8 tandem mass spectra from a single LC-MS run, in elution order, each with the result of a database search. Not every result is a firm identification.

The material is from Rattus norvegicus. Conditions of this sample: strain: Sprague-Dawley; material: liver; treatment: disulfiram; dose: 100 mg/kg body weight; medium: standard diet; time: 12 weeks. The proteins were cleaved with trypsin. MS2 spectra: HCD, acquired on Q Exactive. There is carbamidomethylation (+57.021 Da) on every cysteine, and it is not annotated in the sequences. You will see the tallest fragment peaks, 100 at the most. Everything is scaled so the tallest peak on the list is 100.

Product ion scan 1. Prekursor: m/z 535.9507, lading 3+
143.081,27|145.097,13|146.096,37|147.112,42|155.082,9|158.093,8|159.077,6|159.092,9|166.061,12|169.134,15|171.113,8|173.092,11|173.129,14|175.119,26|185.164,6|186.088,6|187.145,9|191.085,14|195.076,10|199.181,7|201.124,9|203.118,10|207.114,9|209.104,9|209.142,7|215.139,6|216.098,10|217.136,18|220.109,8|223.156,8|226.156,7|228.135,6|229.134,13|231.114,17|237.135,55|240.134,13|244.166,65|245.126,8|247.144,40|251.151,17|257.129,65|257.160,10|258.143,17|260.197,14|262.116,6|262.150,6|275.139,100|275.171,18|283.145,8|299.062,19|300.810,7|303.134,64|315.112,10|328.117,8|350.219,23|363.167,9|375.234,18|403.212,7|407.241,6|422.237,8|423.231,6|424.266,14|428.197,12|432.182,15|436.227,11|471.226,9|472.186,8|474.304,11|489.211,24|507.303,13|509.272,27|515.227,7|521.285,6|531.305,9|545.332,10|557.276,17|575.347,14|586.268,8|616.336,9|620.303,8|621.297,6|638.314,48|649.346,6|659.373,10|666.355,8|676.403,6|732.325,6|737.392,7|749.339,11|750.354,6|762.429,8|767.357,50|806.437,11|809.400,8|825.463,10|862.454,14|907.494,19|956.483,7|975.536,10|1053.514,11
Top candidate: MKDNPLTNFSTIPK
Match probability: 0.90
Alternative assignments: none in contention
Theoretical neutral mass: 1604.8232 Da
Backbone bonds with an ion: 8 of 13
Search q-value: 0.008
Ions assigned: 244.166 = y2 | 147.112 = y1 | 489.211 = b4 | 907.494 = y8 | 806.437 = y7 | 545.332 = y5 | 616.336 = y11 2+ | 472.186 = b4-NH3 | 586.268 = b5 | 226.156 = y2-H2O

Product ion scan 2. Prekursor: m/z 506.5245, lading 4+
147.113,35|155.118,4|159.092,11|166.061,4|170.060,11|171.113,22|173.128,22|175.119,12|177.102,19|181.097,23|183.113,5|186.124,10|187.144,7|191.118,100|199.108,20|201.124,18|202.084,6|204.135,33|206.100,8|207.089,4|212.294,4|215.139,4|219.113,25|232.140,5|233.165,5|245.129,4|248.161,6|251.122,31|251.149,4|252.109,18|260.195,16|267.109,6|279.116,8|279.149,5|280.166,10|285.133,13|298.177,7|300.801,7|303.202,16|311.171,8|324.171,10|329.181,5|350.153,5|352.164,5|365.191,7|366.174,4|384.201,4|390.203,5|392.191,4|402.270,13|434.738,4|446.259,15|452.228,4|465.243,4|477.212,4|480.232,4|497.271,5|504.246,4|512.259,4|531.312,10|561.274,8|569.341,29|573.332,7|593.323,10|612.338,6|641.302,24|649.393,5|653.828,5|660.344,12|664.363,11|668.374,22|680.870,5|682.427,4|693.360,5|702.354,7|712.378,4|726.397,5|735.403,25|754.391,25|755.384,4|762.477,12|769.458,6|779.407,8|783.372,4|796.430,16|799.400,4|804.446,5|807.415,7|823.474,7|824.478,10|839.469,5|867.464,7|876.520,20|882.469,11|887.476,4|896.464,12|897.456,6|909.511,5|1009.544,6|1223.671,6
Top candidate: AFPTVFHSNLIQHEVVGK
Match probability: 0.99
Alternative assignments: none in contention
Theoretical neutral mass: 2022.0687 Da
Backbone bonds with an ion: 11 of 17
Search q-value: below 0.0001
Ions assigned: 191.118 = a2 | 147.113 = y1 | 204.135 = y2 | 219.113 = b2 | 668.374 = y6 | 303.202 = y3 | 796.430 = y7 | 446.259 = y8-H2O 2+ | 402.270 = y4 | 531.312 = y5 | 280.166 = internal-PTV-H2O | 186.124 = y2-H2O | 779.407 = y7-NH3 | 298.177 = internal-PTV | 612.338 = y11 2+ | 1223.671 = y11 | 390.203 = y7-NH3 2+ | 909.511 = y8 | 680.870 = y12 2+ | 384.201 = internal-VFH | 465.243 = internal-HEVV | 366.174 = internal-HEV | 452.228 = internal-HSNL

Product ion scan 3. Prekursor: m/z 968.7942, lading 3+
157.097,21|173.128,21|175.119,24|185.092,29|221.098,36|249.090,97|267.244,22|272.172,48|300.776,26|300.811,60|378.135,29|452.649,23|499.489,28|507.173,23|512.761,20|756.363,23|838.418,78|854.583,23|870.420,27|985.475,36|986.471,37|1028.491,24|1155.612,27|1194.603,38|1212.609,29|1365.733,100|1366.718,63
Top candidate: M(ox)TEEQTLVM(ox)YSGHPLGLFPSSSHAPR
Match probability: 0.90
Alternative assignments: none in contention
Theoretical neutral mass: 2903.3582 Da
Backbone bonds with an ion: 8 of 25
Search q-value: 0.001
Ions assigned: 1365.733 = y13 | 249.090 = b2 | 838.418 = y8 | 272.172 = y2 | 986.471 = y9 isotope | 985.475 = y9 | 221.098 = a2 | 185.092 = b2-CH4SO | 378.135 = b3 | 175.119 = y1 | 507.173 = b4

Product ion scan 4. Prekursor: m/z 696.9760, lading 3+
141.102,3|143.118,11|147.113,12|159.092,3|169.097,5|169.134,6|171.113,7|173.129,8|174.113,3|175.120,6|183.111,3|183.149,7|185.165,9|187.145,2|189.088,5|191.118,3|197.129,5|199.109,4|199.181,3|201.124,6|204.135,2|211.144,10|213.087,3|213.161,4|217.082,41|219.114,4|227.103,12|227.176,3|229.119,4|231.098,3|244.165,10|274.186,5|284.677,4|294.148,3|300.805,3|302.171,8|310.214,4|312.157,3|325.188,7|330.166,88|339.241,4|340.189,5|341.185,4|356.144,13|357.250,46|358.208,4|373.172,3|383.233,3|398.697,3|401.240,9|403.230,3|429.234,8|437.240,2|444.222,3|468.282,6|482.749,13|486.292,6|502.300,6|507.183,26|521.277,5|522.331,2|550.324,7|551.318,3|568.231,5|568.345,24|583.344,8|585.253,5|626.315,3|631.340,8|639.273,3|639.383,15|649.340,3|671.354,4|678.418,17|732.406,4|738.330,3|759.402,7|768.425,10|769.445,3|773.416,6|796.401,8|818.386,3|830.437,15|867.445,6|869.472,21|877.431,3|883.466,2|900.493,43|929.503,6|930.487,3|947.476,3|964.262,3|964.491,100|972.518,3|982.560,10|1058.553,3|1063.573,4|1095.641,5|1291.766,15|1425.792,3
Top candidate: TSSMMM(ox)MGASEVAQEVEVR
Match probability: 0.25
Alternative assignments: TSSMMMM(ox)GASEVAQEVEVR (confidence 0.25); TSSMM(ox)MMGASEVAQEVEVR (confidence 0.20); TSSM(ox)MMMGASEVAQEVEVR (confidence 0.15)
These differ only in where the modification sits.
Ions assigned (best match): 830.437 = y7 | 631.340 = y5 | 759.402 = y6 | 175.120 = y1 | 502.300 = y4 | 929.503 = y8 | 274.186 = y2 | 189.088 = b2 | 403.230 = y3 | 1058.553 = y9

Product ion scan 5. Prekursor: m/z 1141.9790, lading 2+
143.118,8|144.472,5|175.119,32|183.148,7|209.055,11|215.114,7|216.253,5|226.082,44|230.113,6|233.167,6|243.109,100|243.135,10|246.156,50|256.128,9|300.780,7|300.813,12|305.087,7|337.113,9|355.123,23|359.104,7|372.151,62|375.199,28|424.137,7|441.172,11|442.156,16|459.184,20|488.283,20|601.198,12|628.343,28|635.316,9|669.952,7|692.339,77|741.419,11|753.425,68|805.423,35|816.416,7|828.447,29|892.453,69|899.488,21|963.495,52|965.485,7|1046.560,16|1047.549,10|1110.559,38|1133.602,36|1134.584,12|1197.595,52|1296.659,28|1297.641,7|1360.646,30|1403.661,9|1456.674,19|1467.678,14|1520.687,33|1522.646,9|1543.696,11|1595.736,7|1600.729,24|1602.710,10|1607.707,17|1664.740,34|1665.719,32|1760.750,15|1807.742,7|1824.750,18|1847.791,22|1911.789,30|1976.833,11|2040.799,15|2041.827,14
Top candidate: NQESCGSCYSFASLGM(ox)LEAR
Match probability: 0.99
Alternative assignments: none in contention
Theoretical neutral mass: 2281.9402 Da
Backbone bonds with an ion: 18 of 19
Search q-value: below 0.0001
Ions assigned: 243.109 = b2 | 692.339 = y6 | 892.453 = y8 | 372.151 = b3 | 963.495 = y9 | 1197.595 = y11 | 246.156 = y2 | 226.082 = b2-NH3 | 1110.559 = y10 | 1133.602 = y11-CH4SO | 805.423 = y7 | 1664.740 = y15 | 1520.687 = y13 | 175.119 = y1 | 1911.789 = y17 | 1360.646 = y12 | 375.199 = y3 | 628.343 = y6-CH4SO | 1296.659 = y12-CH4SO | 355.123 = b3-NH3 | 899.488 = y9-CH4SO | 459.184 = b4 | 488.283 = y4 | 1824.750 = y16 | 1607.707 = y14 | 1046.560 = y10-CH4SO | 442.156 = b4-NH3 | 601.198 = b5-H2O | 441.172 = b4-H2O | 243.135 = internal-LE | 635.316 = y5 | 215.114 = a2 | 1807.742 = y16-NH3

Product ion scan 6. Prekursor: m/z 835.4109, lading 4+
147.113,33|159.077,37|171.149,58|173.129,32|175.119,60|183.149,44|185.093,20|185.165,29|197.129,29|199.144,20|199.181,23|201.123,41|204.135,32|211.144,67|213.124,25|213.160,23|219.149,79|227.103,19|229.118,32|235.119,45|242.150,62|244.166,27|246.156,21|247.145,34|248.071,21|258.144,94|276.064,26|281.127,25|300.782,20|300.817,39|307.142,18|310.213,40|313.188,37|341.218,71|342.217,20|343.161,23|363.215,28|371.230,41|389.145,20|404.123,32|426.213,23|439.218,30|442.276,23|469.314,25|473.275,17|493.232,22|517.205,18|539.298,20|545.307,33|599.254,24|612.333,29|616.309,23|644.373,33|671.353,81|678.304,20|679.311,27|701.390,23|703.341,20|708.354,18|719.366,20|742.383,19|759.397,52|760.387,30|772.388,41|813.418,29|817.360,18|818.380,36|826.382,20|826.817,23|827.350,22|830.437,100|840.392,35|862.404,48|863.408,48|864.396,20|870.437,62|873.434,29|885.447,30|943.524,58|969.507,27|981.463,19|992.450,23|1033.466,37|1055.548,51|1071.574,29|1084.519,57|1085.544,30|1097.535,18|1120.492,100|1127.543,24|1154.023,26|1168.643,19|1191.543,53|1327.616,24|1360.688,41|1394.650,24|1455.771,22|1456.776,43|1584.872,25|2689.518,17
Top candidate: SAVLISSKPGCFVAGADINM(ox)LASCTTPQEAAR
Match probability: 0.90
Alternative assignments: none in contention
Theoretical neutral mass: 3337.6105 Da
Backbone bonds with an ion: 12 of 31
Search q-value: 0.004
Ions assigned: 1120.492 = y10 | 258.144 = b3 | 671.353 = y6 | 175.119 = y1 | 1084.519 = y31 3+ | 1191.543 = y11 | 1456.776 = b15-H2O | 371.230 = b4 | 772.388 = y7 | 159.077 = b2 | 1033.466 = y9 | 313.188 = internal-SKP | 873.434 = y8 | 343.161 = internal-DIN | 246.156 = y2

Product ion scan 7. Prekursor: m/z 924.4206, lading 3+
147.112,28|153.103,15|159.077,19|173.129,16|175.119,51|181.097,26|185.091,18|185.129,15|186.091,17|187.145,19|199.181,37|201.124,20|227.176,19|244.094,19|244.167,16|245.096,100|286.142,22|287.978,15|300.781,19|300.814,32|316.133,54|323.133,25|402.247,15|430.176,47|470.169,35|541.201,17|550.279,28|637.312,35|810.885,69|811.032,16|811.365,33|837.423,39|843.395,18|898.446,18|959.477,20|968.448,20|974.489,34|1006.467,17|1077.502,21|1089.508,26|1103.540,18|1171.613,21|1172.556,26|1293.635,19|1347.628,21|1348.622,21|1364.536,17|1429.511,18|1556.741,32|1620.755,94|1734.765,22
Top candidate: ENPM(ox)ANYTTLPSSIM(ox)DHSISPFMR
Match probability: 0.90
Alternative assignments: none in contention
Theoretical neutral mass: 2770.2401 Da
Backbone bonds with an ion: 8 of 23
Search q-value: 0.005
Ions assigned: 1620.755 = y14 | 810.885 = y14 2+ | 316.133 = internal-PM(ox)A | 175.119 = y1 | 430.176 = internal-NPM(ox)A | 837.423 = y7 | 637.312 = y5 | 470.169 = b4-H2O | 974.489 = y8 | 550.279 = y4 | 1172.556 = y10-CH4SO | 1089.508 = y9 | 323.133 = b3-H2O | 959.477 = y17-H2O 2+ | 244.094 = b2 | 843.395 = y22 3+ | 541.201 = b5-H2O

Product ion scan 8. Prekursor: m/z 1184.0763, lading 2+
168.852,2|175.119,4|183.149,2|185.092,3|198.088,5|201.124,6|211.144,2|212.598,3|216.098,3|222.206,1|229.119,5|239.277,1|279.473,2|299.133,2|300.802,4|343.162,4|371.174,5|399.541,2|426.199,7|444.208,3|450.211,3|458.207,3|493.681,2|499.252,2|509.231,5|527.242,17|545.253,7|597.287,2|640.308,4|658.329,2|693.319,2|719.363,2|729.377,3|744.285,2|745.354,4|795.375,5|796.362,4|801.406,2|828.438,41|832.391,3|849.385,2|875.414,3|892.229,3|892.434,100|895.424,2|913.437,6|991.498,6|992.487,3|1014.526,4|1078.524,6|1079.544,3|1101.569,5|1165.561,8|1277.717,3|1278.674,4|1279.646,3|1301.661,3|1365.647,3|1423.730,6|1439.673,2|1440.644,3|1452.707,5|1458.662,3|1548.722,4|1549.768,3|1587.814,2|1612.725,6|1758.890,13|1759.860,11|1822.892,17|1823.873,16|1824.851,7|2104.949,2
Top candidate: DINTTPICSSLSSVPPTFQM(ox)R
Match probability: 0.99
Alternative assignments: none in contention
Theoretical neutral mass: 2366.1246 Da
Backbone bonds with an ion: 15 of 20
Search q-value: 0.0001
Ions assigned: 892.434 = y7 | 828.438 = y7-CH4SO | 1822.892 = y16 | 527.242 = b5-H2O | 1758.890 = y16-CH4SO | 1165.561 = y10 | 426.199 = b4-H2O | 545.253 = b5 | 1078.524 = y9 | 1612.725 = y14 | 991.498 = y8 | 201.124 = a2 | 371.174 = internal-PIC | 795.375 = y6 | 198.088 = internal-NT-H2O | 1101.569 = y10-CH4SO | 229.119 = b2 | 1452.707 = y13 | 343.162 = b3 | 175.119 = y1 | 1278.674 = y11 | 450.211 = y3 | 444.208 = b4 | 216.098 = internal-NT | 1458.662 = b14-NH3 | 458.207 = internal-PICS | 875.414 = y7-NH3 | 183.149 = internal-PI-CO | 597.287 = y4 | 211.144 = internal-PI